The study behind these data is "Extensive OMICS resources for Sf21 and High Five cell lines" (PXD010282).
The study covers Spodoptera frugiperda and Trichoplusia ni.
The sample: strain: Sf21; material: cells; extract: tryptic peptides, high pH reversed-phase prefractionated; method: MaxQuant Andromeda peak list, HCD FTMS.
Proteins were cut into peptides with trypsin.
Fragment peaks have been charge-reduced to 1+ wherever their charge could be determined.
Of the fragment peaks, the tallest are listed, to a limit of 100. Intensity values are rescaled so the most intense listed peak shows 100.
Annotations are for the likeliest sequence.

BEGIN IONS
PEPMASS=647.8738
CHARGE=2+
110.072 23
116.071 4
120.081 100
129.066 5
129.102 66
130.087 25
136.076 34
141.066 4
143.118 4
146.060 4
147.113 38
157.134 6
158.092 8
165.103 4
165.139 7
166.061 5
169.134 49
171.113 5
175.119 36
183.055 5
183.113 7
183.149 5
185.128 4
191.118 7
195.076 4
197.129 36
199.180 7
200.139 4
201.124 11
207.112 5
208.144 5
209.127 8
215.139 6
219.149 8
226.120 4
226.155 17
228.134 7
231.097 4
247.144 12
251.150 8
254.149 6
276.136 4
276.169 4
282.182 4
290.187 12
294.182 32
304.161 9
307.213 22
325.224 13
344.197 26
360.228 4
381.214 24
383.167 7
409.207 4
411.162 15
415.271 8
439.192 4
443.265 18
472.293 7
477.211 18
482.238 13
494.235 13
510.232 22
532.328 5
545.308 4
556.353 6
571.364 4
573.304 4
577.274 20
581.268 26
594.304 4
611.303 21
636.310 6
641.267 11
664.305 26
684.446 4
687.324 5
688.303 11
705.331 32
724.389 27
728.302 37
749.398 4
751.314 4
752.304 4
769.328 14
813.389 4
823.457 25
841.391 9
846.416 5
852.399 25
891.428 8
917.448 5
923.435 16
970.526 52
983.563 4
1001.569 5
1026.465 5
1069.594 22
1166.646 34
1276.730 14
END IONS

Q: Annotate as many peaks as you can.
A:
mz,ion
120.081,imm(F)
129.102,y1-18
130.087,y1-17
147.113,y1
208.144,b2-18
209.127,b2-17
226.155,b2
276.169,y2-18
294.182,y2
307.213,b3-18
325.224,b3
344.197,int PVF
360.228,int FVL
381.214,y3
443.265,int PVFV
472.293,b4
556.353,int PVFVL
571.364,b5
611.303,y5
684.446,b6
724.389,y6
823.457,y7
970.526,y8
983.563,b9-18
1001.569,b9
1069.594,y9
1166.646,y10

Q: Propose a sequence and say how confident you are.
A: KPVFVLTESFK
Assignment confidence: near certain

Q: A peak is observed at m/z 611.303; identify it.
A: m/z: 611.303 | Ion: y5 | Description: the last 5 residues (TESFK), charge 1+

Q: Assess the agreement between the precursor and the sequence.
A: Expected m/z 647.8739; deviation -0.2 ppm.

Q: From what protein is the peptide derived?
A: Translation initiation factor eIF2B subunit alpha (LOC118269579, A0A2H1VK25, Spodoptera frugiperda), residues 225 to 235.

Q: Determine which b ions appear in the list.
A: b2, b3, b4, b5, b6 and b9.